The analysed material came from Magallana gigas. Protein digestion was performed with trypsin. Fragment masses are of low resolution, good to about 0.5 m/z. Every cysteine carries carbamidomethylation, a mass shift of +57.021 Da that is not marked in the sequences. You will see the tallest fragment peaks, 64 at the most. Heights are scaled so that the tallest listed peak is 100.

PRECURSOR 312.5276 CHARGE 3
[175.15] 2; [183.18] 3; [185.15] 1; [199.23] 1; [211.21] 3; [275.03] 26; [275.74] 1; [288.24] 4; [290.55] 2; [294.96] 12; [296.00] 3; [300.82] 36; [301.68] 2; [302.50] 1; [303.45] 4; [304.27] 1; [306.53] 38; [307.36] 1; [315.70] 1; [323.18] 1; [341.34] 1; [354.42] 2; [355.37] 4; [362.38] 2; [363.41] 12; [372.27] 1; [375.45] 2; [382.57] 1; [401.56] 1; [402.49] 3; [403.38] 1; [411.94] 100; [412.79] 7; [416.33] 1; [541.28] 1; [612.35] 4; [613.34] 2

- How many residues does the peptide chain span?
  It contains 9 residues.

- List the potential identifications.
  - IPIASGHLK (prob. 99%)

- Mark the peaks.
  411.94: y8++
275.03: y8+++
363.41: y7++
612.35: y6
211.21: b2
183.18: a2
613.34: y6 isotope

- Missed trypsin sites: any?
  Zero.

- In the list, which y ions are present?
  y6, y7 and y8.

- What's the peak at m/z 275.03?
  The signal at m/z 275.03 is annotated y8+++: the last 8 residues (PIASGHLK), charge 3+.